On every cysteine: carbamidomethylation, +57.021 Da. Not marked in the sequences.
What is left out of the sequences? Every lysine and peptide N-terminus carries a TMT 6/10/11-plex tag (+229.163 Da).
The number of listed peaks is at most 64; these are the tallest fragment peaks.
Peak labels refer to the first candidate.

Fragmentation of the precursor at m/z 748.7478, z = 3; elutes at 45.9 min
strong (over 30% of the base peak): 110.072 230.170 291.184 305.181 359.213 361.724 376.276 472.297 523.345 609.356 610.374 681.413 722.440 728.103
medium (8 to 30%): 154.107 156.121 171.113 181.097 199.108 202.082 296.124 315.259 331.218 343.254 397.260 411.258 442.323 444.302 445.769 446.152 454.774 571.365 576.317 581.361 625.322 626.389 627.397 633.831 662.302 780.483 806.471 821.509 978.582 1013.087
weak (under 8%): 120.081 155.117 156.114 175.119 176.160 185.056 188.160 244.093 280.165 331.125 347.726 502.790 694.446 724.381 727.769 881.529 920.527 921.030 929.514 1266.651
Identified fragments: 376.276 y1, 523.345 y2, 610.374 y3, 681.413 y4, 780.483 y5, 881.529 y6, 978.582 y7, 359.213 b1, 472.297 b2, 609.356 b3, 305.181 b3++, 722.440 b4, 361.724 b4++, 821.509 b5, 411.258 b5++, 454.774 b6++, 576.317 b8++, 1266.651 b9, 633.831 b9++, 445.769 b6-H2O++, 502.790 b7-H2O++, 625.322 b9-NH3++, 331.218 a1, 444.302 a2, 581.361 a3, 694.446 a4, 171.113 internal-VA, 181.097 internal-PT-H2O, 199.108 internal-PT, 202.082 internal-SN, 244.093 internal-NE, 331.125 internal-SNE, 446.152 internal-SNED, 110.072 imm(H), 120.081 imm(F), 230.170 whole tag
Ranked matches:
#1 EIHLVSNEDPTVASFK [99%]
Modifications: only the fixed ones
Chemical formula: C95[13C]8H164N22[15N]2O31
Theoretical neutral mass: 2243.2203 Da
Matched intensity: 75%
Bond coverage: 14 of 15
Taxon: Mus musculus
Neutral mass: 2243.222 Da
Order taken from the database: N7-E8

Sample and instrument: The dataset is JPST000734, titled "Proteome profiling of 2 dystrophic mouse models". Sample from Mus musculus. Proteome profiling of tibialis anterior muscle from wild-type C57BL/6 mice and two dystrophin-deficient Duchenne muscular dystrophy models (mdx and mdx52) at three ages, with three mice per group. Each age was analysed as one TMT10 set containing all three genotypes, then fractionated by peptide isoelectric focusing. Sample details: strain: C57BL/6 background; material: tibialis anterior muscle; health: mixed: healthy and Duchenne muscular dystrophy models; multiplexed genotypes: wild type, mdx, mdx52 (3 mice each); fraction: IEF fraction 49. Protein cleavage by trypsin. Data were collected with HCD fragmentation on Q Exactive.